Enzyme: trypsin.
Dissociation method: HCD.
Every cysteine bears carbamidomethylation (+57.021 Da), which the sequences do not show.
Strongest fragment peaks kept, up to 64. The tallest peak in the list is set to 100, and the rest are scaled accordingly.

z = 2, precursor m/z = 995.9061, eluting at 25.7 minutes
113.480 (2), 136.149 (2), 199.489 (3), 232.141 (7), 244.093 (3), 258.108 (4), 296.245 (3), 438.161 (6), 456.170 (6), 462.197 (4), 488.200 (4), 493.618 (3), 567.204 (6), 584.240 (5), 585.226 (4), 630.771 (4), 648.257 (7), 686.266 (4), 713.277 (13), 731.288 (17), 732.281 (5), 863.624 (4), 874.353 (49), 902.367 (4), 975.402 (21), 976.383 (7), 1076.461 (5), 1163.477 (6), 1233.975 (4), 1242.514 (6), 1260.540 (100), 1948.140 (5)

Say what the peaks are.
232.141 y2; 462.197 y4; 648.257 y6; 874.353 y8; 975.402 y9; 488.200 y9 2+; 1076.461 y10; 1163.477 y11; 1260.540 y12; 630.771 y12 2+; 244.093 b3; 731.288 b7; 1242.514 y12-H2O; 456.170 b5-H2O; 584.240 b6-H2O; 585.226 b6-NH3; 713.277 b7-H2O; 258.108 int. EQ

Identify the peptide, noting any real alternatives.
GEGTEQEPSTTPEADDDGR, 0.99

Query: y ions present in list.
y2, y4, y6, y8, y9, y10, y11 and y12.

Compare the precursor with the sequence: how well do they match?
That is an error of -3.0 ppm, since the calculated m/z is 995.9091.